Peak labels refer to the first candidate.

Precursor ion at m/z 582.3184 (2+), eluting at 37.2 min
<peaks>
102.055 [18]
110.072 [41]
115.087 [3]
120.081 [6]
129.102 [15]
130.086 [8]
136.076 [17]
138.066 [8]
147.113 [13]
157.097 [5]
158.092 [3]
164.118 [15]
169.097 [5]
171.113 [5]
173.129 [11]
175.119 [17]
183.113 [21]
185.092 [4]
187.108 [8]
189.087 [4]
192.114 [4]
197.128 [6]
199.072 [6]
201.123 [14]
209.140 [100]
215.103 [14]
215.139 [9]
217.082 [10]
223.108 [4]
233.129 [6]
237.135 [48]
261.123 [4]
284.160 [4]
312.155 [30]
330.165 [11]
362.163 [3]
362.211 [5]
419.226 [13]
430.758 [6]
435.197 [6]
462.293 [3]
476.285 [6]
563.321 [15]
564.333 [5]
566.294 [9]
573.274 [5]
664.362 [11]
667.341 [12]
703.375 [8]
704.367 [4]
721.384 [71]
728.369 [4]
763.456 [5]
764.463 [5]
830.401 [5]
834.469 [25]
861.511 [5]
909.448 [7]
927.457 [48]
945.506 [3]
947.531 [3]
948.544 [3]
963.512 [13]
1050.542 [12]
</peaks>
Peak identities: 175.12 = y1 +R, 476.29 = y4 +STL, 664.36 = y6 +TS, 721.38 = y7 +G, 834.47 = y8 +I, 963.51 = y9 +E, 1050.54 = y10 +S, 201.12 = b2 +LS, 330.17 = b3 +E, 158.09 = y1-NH3, 703.38 = y7-H2O, 945.51 = y9-H2O, 183.11 = b2-H2O, 312.16 = b3-H2O, 173.13 = a2, 102.06 = imm E
Suggested sequence: LSEIGTSSTLR [near certain, 99%]
Mods: none | Theoretical neutral mass: 1162.6194 Da | Explained intensity: 34% | Backbone bonds with an ion: 7 of 10 | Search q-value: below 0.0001 | Protein match: RuvB-like helicase 1 (pont, Q9VH07) | Location: 394-404 | Species: Drosophila melanogaster | Neutral mass: 1162.622 Da | Stretches of unproven order: T6-S7, S8-L10

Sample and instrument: In terms of species, the sample is from Drosophila melanogaster. Protein cleavage by trypsin. Spectra were recorded on Q Exactive using HCD fragmentation.